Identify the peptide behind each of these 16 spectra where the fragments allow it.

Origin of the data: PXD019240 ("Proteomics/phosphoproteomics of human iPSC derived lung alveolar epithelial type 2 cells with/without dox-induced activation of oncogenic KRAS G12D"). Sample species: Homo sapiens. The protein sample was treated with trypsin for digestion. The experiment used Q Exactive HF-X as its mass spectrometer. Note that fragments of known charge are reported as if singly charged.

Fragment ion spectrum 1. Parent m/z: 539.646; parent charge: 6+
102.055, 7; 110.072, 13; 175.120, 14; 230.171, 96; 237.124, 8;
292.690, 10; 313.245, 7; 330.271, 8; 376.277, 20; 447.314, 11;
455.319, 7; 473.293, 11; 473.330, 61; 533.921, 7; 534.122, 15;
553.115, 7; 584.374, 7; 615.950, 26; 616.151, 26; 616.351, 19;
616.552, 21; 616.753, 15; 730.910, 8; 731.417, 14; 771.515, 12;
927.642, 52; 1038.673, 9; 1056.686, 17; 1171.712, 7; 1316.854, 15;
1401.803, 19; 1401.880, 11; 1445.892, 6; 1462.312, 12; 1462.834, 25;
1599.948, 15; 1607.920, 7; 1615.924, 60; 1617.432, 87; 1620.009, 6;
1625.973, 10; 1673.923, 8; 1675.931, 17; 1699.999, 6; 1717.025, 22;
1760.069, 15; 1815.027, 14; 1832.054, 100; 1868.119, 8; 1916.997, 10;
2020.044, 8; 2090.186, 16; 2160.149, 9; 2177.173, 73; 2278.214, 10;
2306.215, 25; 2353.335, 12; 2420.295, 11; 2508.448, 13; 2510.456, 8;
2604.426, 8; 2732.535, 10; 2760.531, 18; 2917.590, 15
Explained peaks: none made
Match: unidentified

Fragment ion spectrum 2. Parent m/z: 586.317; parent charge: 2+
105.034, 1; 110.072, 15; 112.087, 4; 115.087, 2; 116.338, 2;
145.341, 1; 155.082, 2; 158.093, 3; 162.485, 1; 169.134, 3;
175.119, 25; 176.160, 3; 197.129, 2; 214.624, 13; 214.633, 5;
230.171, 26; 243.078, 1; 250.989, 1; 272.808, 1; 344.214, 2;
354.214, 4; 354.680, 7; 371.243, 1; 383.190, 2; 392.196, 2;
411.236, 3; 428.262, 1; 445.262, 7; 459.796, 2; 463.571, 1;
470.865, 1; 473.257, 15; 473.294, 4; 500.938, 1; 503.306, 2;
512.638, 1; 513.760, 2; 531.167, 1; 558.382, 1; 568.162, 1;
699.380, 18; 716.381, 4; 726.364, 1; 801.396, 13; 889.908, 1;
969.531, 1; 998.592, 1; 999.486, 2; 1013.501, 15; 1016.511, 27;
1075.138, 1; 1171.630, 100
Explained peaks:
m/z 175.119: y1
m/z 371.243: y3
m/z 428.262: y4
m/z 699.380: y7
m/z 344.214: b2
m/z 473.257: b3
m/z 801.396: b7
m/z 158.093: y1-NH3
m/z 354.214: y3-NH3
m/z 411.236: y4-NH3
m/z 726.364: b6-H2O
m/z 445.262: a3
m/z 1171.630: parent
m/z 112.087: imm R-NH3
m/z 230.171: cleaved tag
Match: [TMT6plex]-GGEPSSGPVR, likely, 80%

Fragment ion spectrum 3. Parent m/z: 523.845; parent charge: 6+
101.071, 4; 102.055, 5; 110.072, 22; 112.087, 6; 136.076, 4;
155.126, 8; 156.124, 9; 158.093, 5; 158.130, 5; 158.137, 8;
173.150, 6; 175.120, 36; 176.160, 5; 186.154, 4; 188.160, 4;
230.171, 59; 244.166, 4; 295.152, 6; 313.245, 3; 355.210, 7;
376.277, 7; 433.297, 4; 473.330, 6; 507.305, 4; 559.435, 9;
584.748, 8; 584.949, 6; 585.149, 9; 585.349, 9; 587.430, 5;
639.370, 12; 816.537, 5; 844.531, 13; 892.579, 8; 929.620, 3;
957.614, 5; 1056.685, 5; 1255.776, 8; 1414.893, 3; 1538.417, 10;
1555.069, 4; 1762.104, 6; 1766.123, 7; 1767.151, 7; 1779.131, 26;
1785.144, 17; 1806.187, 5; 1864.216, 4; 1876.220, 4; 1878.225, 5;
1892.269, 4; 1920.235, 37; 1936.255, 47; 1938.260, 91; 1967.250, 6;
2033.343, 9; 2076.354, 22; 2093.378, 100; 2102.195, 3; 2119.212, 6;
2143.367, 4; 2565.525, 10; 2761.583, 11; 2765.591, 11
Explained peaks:
m/z 376.277: y1
m/z 473.330: y2
m/z 1414.893: y9
m/z 587.430: b1
m/z 2076.354: b12-H2O
m/z 559.435: a1
m/z 230.171: cleaved tag
Match: [TMT6plex]-K[TMT6plex]GK[TMT6plex]GK[TMT6plex]PPNISAVDVK[TMT6plex]PK[TMT6plex], possible, 60%

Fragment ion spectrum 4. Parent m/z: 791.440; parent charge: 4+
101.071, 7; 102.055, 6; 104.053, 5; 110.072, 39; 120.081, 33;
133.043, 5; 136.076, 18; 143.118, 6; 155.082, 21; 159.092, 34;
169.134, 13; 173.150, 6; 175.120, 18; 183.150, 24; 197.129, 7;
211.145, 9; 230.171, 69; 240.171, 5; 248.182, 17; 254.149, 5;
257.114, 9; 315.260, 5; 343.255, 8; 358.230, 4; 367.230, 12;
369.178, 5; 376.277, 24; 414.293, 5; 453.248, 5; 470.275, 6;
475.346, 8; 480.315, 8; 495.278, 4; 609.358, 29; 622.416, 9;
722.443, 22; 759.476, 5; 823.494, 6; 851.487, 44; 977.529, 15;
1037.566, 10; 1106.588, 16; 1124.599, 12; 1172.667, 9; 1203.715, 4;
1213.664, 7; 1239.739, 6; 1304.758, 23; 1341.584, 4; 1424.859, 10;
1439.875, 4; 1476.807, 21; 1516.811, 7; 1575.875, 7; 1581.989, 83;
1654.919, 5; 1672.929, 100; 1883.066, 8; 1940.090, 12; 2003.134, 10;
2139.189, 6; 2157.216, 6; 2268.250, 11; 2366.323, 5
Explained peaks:
m/z 175.120: y1
m/z 1203.715: y8
m/z 1304.758: y9
m/z 1476.807: y11
m/z 1575.875: y12
m/z 1672.929: y13
m/z 1883.066: y15
m/z 1940.090: y16
m/z 367.230: b1
m/z 480.315: b2
m/z 609.358: b3
m/z 722.443: b4
m/z 851.487: b5
m/z 1037.566: b6
m/z 1124.599: b7
m/z 1654.919: y13-H2O
m/z 1106.588: b7-H2O
m/z 823.494: a5
m/z 155.082: internal GP
m/z 169.134: internal PV-CO
m/z 183.150: internal PI-CO
m/z 197.129: internal PV
m/z 211.145: internal PI
m/z 254.149: internal VGP
m/z 369.178: internal PVGD
m/z 102.055: imm E
m/z 110.072: imm H
m/z 159.092: imm W
m/z 230.171: cleaved tag
Match: [TMT6plex]-HLELEWSVGPIPVGDTWGK[TMT6plex]EVISR, confident, 99%
Formula: C140[13C]8H230N34[15N]2O40

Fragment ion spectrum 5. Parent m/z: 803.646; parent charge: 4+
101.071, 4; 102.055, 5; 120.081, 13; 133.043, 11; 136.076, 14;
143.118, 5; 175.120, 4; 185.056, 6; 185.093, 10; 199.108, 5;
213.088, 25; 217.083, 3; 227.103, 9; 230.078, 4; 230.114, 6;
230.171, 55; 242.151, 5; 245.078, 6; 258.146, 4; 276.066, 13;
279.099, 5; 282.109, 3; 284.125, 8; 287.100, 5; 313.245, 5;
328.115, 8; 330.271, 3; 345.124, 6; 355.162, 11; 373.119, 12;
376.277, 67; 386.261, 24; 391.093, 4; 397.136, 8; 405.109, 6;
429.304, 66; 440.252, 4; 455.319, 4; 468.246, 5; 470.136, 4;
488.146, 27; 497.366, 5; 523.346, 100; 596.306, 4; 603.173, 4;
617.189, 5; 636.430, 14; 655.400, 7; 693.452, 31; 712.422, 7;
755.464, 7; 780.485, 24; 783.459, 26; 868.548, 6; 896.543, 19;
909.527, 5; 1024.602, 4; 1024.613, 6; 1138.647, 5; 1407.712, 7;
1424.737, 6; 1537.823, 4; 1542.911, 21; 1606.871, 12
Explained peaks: none made
Match: no peptide assigned

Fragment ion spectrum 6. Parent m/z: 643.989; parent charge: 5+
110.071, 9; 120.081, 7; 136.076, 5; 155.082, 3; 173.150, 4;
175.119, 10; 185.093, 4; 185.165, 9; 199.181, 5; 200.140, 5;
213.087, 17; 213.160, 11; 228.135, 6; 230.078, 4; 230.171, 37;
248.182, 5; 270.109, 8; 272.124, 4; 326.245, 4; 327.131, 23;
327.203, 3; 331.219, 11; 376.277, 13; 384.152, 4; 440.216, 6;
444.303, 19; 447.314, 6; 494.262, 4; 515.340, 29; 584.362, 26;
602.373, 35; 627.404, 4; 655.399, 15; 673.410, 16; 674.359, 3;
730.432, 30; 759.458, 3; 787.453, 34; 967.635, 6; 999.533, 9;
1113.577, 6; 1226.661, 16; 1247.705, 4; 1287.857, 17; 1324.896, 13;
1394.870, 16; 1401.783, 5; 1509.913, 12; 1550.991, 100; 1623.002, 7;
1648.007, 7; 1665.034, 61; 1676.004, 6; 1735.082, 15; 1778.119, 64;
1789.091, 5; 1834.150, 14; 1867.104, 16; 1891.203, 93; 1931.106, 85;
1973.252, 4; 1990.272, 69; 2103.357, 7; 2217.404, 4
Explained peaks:
m/z 376.277: y1
m/z 447.314: y2
m/z 967.635: y4
m/z 1324.896: y5
m/z 1550.991: y7
m/z 1665.034: y8
m/z 1778.119: y9
m/z 1891.203: y10
m/z 1990.272: y11
m/z 2103.357: y12
m/z 2217.404: y13
m/z 331.219: b1
m/z 444.303: b2
m/z 515.340: b3
m/z 602.373: b4
m/z 673.410: b5
m/z 730.432: b6
m/z 787.453: b7
m/z 999.533: b9
m/z 1113.577: b10
m/z 1226.661: b11
m/z 1648.007: y8-NH3
m/z 1973.252: y11-NH3
m/z 584.362: b4-H2O
m/z 655.399: b5-H2O
m/z 759.458: a7
m/z 155.082: internal GP
m/z 185.093: internal PD-CO
m/z 185.165: internal LV-CO
m/z 200.140: internal NL-CO
m/z 213.087: internal PD
m/z 213.160: internal LV
m/z 228.135: internal NL
m/z 230.078: internal DN
m/z 270.109: internal GPD
m/z 326.245: internal LVL
m/z 327.131: internal PDN
m/z 327.203: internal NLV
m/z 384.152: internal GPDN
m/z 440.216: internal PDNL
m/z 136.076: imm Y
m/z 230.171: cleaved tag
Match: [TMT6plex]-TLASAGGPDNLVLLNPEK[TMT6plex]YK[TMT6plex]AK[TMT6plex], confident, 99%
Formula: C135[13C]16H251N31[15N]4O40

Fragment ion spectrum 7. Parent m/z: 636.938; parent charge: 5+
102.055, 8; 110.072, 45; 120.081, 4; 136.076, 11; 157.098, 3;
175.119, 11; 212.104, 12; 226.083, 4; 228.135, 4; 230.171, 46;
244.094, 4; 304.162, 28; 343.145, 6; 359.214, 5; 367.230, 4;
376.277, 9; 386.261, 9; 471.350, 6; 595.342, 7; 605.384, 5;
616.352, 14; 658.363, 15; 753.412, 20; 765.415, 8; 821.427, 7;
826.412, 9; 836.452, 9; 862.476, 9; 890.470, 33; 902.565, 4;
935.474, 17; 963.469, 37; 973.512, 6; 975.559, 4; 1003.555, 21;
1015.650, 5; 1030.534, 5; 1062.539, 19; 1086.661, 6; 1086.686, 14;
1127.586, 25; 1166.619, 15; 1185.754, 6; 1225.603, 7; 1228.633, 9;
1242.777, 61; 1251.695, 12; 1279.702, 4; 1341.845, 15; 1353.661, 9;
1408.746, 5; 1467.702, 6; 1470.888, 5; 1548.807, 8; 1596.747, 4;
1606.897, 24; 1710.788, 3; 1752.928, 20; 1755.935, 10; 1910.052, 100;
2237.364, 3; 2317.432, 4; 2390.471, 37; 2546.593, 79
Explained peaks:
m/z 175.119: y1
m/z 902.565: y5
m/z 1015.650: y6
m/z 1086.686: y7
m/z 1185.754: y8
m/z 1242.777: y9
m/z 1341.845: y10
m/z 1470.888: y11
m/z 367.230: b1
m/z 595.342: b3
m/z 826.412: b5
m/z 963.469: b6
m/z 1062.539: b7
m/z 1225.603: b8
m/z 1353.661: b9
m/z 1467.702: b10
m/z 1596.747: b11
m/z 1710.788: b12
m/z 935.474: a6
m/z 228.135: internal GVA
m/z 102.055: imm E
m/z 110.072: imm H
m/z 136.076: imm Y
m/z 230.171: cleaved tag
Match: [TMT6plex]-HIDC[Carbamidomethyl]AHVYQNENEVGVAIQEK[TMT6plex]LR, confident, 99%
Formula: C132[13C]8H224N38[15N]2O42S

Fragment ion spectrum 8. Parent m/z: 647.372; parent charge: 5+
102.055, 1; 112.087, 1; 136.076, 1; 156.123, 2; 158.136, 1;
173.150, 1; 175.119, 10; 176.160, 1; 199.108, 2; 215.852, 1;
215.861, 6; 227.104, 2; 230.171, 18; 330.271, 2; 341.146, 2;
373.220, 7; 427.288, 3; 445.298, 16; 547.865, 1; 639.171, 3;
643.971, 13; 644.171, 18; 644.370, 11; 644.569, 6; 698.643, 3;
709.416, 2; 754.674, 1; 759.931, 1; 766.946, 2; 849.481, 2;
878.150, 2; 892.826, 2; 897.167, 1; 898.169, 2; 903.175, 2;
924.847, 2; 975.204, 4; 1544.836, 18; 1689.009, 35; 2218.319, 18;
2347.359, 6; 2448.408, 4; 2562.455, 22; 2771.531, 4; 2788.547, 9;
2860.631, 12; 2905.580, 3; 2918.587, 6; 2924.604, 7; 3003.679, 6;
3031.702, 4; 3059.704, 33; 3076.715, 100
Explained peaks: none made
Match: none found

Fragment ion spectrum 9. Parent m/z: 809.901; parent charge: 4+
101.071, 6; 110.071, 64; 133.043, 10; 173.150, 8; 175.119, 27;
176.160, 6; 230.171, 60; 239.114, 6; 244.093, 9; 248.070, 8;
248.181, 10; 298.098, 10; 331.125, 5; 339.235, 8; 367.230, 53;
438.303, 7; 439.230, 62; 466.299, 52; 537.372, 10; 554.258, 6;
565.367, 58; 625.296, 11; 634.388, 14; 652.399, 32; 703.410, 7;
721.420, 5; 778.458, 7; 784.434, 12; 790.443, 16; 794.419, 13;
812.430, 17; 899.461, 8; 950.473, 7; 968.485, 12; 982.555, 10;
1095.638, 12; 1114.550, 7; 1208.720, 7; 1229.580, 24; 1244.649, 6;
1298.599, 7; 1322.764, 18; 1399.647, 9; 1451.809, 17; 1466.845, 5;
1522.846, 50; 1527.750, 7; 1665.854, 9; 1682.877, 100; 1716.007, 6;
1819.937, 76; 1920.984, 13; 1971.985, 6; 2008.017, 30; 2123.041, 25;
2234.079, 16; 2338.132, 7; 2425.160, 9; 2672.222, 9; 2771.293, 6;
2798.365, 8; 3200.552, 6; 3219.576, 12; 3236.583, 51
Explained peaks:
m/z 175.119: y1
m/z 439.230: y3
m/z 554.258: y4
m/z 625.296: y5
m/z 982.555: y6
m/z 1095.638: y7
m/z 1208.720: y8
m/z 1322.764: y9
m/z 1451.809: y10
m/z 1522.846: y11
m/z 1682.877: y12
m/z 1819.937: y13
m/z 1920.984: y14
m/z 2008.017: y15
m/z 2123.041: y16
m/z 2338.132: y18
m/z 2425.160: y19
m/z 2672.222: y21
m/z 2771.293: y22
m/z 367.230: b1
m/z 466.299: b2
m/z 565.367: b3
m/z 652.399: b4
m/z 812.430: b5
m/z 899.461: b6
m/z 1114.550: b8
m/z 1229.580: b9
m/z 2798.365: b21
m/z 1665.854: y12-NH3
m/z 2234.079: y17-NH3
m/z 634.388: b4-H2O
m/z 794.419: b5-H2O
m/z 968.485: b7-H2O
m/z 1298.599: b10-H2O
m/z 1399.647: b11-H2O
m/z 339.235: a1
m/z 438.303: a2
m/z 537.372: a3
m/z 784.434: a5
m/z 3236.583: parent
m/z 239.114: internal TH
m/z 244.093: internal QD
m/z 248.070: internal SC[Carbamidomethyl]
m/z 298.098: internal HC[Carbamidomethyl]
m/z 331.125: internal SQD
m/z 101.071: imm Q
m/z 110.071: imm H
m/z 133.043: imm C(cam)
m/z 230.171: cleaved tag
Match: [TMT6plex]-HVVSC[Carbamidomethyl]SSQDSTHC[Carbamidomethyl]AENLLK[TMT6plex]ADTYR, confident, 99%
Formula: C129[13C]8H220N38[15N]2O46S2

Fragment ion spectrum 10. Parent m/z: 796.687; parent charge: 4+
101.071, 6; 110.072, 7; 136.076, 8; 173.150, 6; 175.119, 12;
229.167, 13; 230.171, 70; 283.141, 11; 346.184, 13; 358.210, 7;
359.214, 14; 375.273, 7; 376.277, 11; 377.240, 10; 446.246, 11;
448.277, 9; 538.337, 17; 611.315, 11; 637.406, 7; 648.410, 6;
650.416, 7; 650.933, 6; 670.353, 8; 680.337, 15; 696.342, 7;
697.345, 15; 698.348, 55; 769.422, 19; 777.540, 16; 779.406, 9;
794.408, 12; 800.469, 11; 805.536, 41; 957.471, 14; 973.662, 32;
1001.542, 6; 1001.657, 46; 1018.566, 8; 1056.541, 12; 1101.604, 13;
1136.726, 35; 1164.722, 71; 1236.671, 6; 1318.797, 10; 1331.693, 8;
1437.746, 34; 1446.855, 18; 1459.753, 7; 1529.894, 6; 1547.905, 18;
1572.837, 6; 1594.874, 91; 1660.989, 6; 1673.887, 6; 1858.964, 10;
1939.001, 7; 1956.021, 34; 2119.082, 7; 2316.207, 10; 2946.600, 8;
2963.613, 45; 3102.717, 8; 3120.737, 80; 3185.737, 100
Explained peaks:
m/z 175.119: y1
m/z 346.184: y3
m/z 1018.566: y6
m/z 698.348: y9²⁺
m/z 377.240: b1
m/z 448.277: b2
m/z 805.536: b3
m/z 1001.657: b5
m/z 1164.722: b6
m/z 1318.797: b8
m/z 1446.855: b9
m/z 1547.905: b10
m/z 1660.989: b11
m/z 1001.542: y6-NH3
m/z 1101.604: y7-CH4SO
m/z 1331.693: y9-CH4SO
m/z 1459.753: y10-CH4SO
m/z 1572.837: y11-CH4SO
m/z 1673.887: y12-CH4SO
m/z 1858.964: y14-CH4SO
m/z 1956.021: y15-CH4SO
m/z 2119.082: y16-CH4SO
m/z 1529.894: b10-H2O
m/z 777.540: a3
m/z 973.662: a5
m/z 1136.726: a6
m/z 283.141: internal PGQ
m/z 101.071: imm Q
m/z 136.076: imm Y
m/z 230.171: cleaved tag
Match: [TMT6plex]-FAK[TMT6plex]PVYPGQTLQTEM[Oxidation]WK[TMT6plex]EGNR, confident, 99%
Formula: C136[13C]12H230N33[15N]3O39S

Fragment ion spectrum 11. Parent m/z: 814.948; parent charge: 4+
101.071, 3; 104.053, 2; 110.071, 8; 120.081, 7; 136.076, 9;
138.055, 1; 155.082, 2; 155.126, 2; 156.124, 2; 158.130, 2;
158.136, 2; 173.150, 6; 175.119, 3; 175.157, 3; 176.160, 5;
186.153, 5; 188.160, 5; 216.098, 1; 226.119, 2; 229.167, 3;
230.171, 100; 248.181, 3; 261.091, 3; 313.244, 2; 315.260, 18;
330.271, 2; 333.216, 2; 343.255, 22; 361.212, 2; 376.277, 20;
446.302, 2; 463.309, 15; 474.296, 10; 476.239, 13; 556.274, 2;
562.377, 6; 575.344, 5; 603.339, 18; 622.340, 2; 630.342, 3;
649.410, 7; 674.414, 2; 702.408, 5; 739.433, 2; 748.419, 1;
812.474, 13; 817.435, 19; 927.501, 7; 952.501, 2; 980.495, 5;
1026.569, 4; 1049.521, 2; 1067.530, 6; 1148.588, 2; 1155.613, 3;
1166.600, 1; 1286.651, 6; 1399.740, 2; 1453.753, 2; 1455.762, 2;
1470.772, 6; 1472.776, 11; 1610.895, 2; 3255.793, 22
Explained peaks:
m/z 376.277: y1
m/z 361.212: b1
m/z 476.239: b2
m/z 333.216: a1
m/z 101.071: imm Q
m/z 104.053: imm M
m/z 120.081: imm F
m/z 230.171: cleaved tag
Match: [TMT6plex]-MDPQK[TMT6plex]TLQTMQNFQK[TMT6plex]ENMK[TMT6plex], possible, 60%

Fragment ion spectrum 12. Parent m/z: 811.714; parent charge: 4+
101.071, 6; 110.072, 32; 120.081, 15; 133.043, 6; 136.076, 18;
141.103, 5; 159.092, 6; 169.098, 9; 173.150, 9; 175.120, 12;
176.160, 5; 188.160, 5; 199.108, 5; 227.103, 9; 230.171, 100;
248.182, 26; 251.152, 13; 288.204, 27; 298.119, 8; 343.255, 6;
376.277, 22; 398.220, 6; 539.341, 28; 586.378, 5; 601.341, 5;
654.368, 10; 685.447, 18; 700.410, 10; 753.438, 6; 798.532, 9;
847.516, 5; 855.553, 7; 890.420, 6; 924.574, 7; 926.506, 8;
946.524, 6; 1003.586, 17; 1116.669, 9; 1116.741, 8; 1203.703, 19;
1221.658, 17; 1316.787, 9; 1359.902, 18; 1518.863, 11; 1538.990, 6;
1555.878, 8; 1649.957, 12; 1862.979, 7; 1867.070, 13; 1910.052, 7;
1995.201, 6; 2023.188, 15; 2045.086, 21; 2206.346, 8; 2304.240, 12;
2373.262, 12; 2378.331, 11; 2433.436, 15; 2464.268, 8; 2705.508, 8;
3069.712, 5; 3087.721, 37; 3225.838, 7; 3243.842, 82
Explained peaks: none made
Match: unassigned

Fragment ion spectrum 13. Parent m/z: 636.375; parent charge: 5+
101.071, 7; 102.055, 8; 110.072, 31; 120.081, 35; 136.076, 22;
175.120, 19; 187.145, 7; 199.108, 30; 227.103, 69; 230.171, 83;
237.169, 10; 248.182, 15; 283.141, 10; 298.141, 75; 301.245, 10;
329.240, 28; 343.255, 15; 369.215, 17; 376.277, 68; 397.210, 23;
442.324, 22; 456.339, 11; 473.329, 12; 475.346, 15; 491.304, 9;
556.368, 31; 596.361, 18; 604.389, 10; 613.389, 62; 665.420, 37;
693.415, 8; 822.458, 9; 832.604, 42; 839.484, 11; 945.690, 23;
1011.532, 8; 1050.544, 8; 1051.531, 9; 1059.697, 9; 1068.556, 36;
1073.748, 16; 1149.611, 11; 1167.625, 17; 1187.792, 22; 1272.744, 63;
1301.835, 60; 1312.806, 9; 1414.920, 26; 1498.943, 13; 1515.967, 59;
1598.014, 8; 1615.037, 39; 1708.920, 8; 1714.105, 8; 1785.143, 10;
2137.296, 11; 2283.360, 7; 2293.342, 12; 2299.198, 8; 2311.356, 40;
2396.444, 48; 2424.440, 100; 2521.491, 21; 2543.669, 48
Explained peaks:
m/z 376.277: y1
m/z 475.346: y2
m/z 832.604: y3
m/z 945.690: y4
m/z 1073.748: y5
m/z 1187.792: y6
m/z 1301.835: y7
m/z 1414.920: y8
m/z 1515.967: y9
m/z 1615.037: y10
m/z 1714.105: y11
m/z 1785.143: y12
m/z 329.240: b1
m/z 442.324: b2
m/z 556.368: b3
m/z 613.389: b4
m/z 839.484: b6
m/z 1011.532: b8
m/z 1068.556: b9
m/z 1167.625: b10
m/z 1498.943: y9-NH3
m/z 1598.014: y10-NH3
m/z 596.361: b4-NH3
m/z 693.415: b5-NH3
m/z 822.458: b6-NH3
m/z 1050.544: b9-H2O
m/z 1051.531: b9-NH3
m/z 1149.611: b10-H2O
m/z 301.245: a1
m/z 199.108: internal PE-CO
m/z 227.103: internal PE
m/z 298.141: internal PEA
m/z 397.210: internal VPEA
m/z 101.071: imm Q
m/z 102.055: imm E
m/z 230.171: cleaved tag
Match: [TMT6plex]-VLNGPEGDGVPEAVVTLNNQIK[TMT6plex]VK[TMT6plex], confident, 99%
Formula: C133[13C]12H244N33[15N]3O42

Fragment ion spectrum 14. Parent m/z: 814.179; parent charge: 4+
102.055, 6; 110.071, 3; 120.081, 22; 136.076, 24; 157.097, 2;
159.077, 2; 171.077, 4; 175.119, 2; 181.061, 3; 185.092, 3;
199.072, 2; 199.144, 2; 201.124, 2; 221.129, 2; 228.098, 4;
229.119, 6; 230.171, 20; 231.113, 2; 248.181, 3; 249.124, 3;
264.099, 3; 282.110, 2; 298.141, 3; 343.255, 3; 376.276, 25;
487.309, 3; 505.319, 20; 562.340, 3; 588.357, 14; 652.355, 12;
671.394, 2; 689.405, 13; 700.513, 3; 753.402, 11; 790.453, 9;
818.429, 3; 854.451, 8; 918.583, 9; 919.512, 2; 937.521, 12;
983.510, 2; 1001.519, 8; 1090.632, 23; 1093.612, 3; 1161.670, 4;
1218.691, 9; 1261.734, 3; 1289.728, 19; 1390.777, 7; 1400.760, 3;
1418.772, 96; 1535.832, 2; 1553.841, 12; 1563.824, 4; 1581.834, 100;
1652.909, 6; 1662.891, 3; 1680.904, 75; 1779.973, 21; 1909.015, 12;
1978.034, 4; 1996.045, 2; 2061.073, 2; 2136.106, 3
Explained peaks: none made
Match: unknown

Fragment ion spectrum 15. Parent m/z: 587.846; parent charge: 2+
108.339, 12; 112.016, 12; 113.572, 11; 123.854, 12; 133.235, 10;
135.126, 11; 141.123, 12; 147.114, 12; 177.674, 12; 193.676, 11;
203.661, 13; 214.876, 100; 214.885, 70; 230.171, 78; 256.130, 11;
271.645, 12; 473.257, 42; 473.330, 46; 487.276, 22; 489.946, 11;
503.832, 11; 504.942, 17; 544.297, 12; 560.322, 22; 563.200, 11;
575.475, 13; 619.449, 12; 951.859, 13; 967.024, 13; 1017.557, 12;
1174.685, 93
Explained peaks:
m/z 473.330: y2
m/z 473.257: b2
m/z 544.297: b3
m/z 1174.685: parent
m/z 230.171: cleaved tag
Match: [TMT6plex]-QDAGTPK[TMT6plex], unlikely, 25%

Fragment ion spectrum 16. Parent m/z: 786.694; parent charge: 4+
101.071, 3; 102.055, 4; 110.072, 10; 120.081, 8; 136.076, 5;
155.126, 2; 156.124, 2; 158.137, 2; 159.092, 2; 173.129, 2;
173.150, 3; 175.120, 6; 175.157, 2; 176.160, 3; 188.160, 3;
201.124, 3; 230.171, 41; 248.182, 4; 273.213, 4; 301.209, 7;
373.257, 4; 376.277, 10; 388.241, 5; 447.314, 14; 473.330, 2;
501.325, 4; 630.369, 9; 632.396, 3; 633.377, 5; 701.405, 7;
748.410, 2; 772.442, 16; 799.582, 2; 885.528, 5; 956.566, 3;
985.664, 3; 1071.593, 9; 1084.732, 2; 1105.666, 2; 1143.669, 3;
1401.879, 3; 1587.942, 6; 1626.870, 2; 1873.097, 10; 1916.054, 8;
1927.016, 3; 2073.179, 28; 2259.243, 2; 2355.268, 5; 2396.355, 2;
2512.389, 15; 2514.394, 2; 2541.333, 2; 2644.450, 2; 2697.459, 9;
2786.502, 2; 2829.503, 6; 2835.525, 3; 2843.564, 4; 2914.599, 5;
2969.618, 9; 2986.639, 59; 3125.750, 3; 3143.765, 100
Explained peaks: none made
Match: unknown